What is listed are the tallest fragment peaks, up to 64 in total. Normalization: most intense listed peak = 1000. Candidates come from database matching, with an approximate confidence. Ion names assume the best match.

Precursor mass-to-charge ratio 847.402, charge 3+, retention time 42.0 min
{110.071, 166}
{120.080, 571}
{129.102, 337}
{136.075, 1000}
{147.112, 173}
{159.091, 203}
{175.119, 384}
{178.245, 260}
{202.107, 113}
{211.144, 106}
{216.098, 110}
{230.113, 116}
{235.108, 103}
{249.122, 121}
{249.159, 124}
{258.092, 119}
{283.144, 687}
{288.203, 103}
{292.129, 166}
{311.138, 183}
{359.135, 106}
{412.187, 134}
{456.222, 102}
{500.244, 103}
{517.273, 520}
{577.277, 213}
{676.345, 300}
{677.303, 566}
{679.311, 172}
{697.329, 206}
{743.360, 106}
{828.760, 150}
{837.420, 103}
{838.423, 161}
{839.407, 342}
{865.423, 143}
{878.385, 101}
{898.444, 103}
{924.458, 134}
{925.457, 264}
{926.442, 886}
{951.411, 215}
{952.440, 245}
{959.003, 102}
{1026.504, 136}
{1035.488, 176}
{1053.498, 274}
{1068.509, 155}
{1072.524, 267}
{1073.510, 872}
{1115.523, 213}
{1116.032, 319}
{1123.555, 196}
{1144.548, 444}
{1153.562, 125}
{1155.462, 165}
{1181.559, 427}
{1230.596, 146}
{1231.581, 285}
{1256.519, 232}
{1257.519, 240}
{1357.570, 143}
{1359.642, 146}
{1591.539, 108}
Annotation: 175.12: y1; 288.20: y2; 577.28: y4; 676.35: y5; 839.41: y6; 926.44: y7; 1073.51: y8; 1144.55: y9; 1231.58: y10; 1359.64: y11; 1115.52: y19^2; 311.14: b2; 412.19: b3; 697.33: b5; 865.42: b7; 1053.50: b9; 1181.56: b10; 1035.49: b9-18; 283.14: a2; 837.42: a7; 1153.56: a10; 216.10: QS internal; 230.11: TQ internal; 235.11: FS internal; 249.12: FT internal; 120.08: imm F; 136.08: imm Y; 1116.03: y19^2 isotope
Leading candidate: YFTERPASTQQSAFSYVC(+57.02)Q(+0.98)LR - 0.99
Chemical formula: C112H166N30O36S | Monoisotopic mass: 2539.1802 Da | Bonds covered: 15 of 20 | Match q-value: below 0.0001 | Residues the ladder does not order: Y1-F2, E4-R5, P6-A7, S8-T9, C18-Q19

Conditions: The sample was taken from Prevotella intermedia ATCC 25611 = DSM 20706. For digestion, trypsin was used. Data acquired on Orbitrap Fusion Lumos.